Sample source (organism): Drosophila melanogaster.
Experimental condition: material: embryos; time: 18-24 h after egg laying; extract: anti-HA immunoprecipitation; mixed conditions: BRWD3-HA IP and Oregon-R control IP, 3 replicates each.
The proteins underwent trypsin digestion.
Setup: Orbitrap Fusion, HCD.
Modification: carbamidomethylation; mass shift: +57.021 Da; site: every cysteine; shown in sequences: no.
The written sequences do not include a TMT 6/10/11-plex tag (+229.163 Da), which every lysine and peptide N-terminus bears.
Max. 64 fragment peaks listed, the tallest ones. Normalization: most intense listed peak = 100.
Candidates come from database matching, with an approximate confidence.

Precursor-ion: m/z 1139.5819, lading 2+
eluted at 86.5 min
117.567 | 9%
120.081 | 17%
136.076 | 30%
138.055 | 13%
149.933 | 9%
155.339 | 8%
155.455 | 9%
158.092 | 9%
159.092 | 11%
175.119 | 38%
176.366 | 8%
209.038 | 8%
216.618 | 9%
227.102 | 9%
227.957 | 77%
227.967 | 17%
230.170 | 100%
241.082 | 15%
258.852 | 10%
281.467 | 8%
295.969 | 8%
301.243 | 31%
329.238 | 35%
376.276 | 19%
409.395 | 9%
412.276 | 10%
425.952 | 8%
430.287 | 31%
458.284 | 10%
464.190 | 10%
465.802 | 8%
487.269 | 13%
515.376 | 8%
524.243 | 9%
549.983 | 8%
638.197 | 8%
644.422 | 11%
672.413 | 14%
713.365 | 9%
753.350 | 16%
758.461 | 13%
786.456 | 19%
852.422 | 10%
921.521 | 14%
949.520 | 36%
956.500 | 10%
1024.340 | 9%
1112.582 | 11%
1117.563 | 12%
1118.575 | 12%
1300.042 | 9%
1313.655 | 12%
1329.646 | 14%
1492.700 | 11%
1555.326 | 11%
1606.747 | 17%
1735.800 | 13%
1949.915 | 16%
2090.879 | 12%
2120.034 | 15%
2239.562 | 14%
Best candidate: VTLENYYSNLVTQYGER (confidence 99%)
Calculated mass: 2277.1480 Da
Mass error: +0.5 ppm
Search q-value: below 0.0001
Protein match: Serine/threonine-protein kinase tricornered (trc, Q9NBK5)
Precursor neutral mass: 2277.149 Da
Fragment annotation: [(175.119, "y1"), (524.243, "y4"), (753.350, "y6"), (852.422, "y7"), (1329.646, "y11"), (1492.700, "y12"), (1606.747, "y13"), (1735.800, "y14"), (1949.915, "y16"), (329.238, "b1"), (430.287, "b2"), (672.413, "b4"), (786.456, "b5"), (949.520, "b6"), (1112.582, "b7"), (1313.655, "b9"), (158.092, "y1-17"), (412.276, "b2-18"), (301.243, "a1"), (515.376, "a3"), (644.422, "a4"), (758.461, "a5"), (921.521, "a6"), (136.076, "imm(Y)"), (230.170, "whole tag")]